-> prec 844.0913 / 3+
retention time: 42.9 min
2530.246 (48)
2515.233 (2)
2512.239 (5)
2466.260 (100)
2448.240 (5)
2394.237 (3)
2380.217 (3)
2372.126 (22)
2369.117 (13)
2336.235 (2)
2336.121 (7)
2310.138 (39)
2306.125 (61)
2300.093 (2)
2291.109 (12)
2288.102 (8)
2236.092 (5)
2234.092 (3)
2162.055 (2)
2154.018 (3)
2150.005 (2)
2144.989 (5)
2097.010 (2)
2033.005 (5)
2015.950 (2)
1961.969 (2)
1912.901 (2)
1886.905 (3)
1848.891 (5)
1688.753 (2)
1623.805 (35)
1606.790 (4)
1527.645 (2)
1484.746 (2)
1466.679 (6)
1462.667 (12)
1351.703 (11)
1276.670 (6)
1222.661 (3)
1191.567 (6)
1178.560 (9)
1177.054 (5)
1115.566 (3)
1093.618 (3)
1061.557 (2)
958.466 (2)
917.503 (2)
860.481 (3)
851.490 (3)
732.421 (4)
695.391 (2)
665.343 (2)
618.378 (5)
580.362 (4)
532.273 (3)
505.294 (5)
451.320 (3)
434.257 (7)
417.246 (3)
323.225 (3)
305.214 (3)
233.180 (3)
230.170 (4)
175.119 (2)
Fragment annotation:
| m/z | ion |
|---|---|
| 451.320 | y1+ |
| 580.362 | y2+ |
| 695.391 | y3+ |
| 851.490 | y4+ |
| 1093.618 | y6+ |
| 1222.661 | y7+ |
| 1351.703 | y8+ |
| 1912.901 | y13+ |
| 2097.010 | y15+ |
| 434.257 | b1+ |
| 505.294 | b2+ |
| 618.378 | b3+ |
| 732.421 | b4+ |
| 860.481 | b5+ |
| 917.503 | b6+ |
| 417.246 | y4-H2O++ |
| 1606.790 | y11-CH4SO+ |
| 1848.891 | y13-CH4SO+ |
| 1961.969 | y14-CH4SO+ |
| 2033.005 | y15-CH4SO+ |
| 1115.566 | b8-CH4SO+ |
| 1886.905 | b14-CH4SO+ |
| 2015.950 | b15-CH4SO+ |
| 2530.246 | parent+ |
| 305.214 | intact tag |
Suggested sequence: (+304.21)-EAINQGM(+15.99)DEELERDEK(+304.21)
Match probability: 90%
PTMs: a TMTpro tag on the N-terminus, oxidation on M7 and a TMTpro tag on K16; Calculated mass: 2529.2514 Da; Precursor mass error: +0.3 ppm; Cleavages seen: 13 of 15; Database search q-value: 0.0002; Measured neutral mass: 2529.252 Da

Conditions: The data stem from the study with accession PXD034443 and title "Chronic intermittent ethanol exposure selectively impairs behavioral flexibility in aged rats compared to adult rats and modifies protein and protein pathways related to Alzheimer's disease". The analysed material came from Rattus norvegicus. Experimental condition: material: hippocampus; time: aged (70 weeks old at start); tmt mix: ethanol gavage and water gavage rats; fraction: 6. Protease used: trypsin. Run on Q Exactive HF.